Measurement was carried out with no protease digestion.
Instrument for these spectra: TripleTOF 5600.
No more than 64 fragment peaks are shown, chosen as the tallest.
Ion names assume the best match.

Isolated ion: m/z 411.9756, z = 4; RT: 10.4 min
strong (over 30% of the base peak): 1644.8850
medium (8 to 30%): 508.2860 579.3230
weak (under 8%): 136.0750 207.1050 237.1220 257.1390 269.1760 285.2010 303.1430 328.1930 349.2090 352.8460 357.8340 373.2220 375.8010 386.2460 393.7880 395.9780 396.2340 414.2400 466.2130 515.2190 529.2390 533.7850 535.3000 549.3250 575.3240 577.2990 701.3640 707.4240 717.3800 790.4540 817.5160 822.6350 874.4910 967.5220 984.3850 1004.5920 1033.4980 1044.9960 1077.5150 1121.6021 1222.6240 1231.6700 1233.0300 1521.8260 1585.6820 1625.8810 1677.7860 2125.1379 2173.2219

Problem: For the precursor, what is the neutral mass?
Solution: M = (m/z − 1.00728) × 4 = 1643.873 Da.

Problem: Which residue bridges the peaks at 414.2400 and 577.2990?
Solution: Gap of 163.0590 observed, consistent with residue mass 163.0633 for tyrosine (Y).

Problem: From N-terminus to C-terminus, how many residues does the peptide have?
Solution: The peptide is 13 residues long.

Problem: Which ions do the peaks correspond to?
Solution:
| m/z | ion |
|---|---|
| 508.2860 | y4 |
| 579.3230 | y5 +A |
| 707.4240 | y6 +K |
| 967.5220 | y8 +LM[Oxidation] |
| 1231.6700 | y10 +YT |
| 285.2010 | b2 +RK |
| 414.2400 | b3 +E |
| 577.2990 | b4 +Y |
| 533.7850 | b8^2 |
| 328.1930 | y3-NH3 |
| 790.4540 | y7-CH4SO |
| 396.2340 | b3-H2O |
| 386.2460 | a3 |
| 395.9780 | precursor-CH4SO^4 |
| 1644.8850 | precursor |
| 136.0750 | Y immonium |

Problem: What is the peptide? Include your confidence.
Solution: RKEYTLM[Oxidation]KAYRVA [high]